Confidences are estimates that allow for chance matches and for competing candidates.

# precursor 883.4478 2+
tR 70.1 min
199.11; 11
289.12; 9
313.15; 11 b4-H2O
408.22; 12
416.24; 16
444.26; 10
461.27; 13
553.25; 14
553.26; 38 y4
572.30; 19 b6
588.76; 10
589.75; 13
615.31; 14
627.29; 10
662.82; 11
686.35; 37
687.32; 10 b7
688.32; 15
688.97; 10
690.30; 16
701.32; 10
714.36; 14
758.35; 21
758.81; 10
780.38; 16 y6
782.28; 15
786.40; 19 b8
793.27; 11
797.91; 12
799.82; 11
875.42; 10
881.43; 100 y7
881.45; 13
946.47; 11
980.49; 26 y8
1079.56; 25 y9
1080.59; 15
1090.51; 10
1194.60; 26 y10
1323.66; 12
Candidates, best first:
1) ATSALQDVVTNINEYK: 90%
Formula: C76H124N20O28; Error: -4.7 ppm; Intensity explained: 42%; Cleavages seen: 6 of 15; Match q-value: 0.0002; Species: Bos taurus; Observed mass: 1764.881 Da

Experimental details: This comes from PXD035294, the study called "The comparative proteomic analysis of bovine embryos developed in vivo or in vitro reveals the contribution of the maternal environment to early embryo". The biological material was derived from Bos taurus. The proteins had been digested by trypsin. Measurements were performed with timsTOF as the instrument.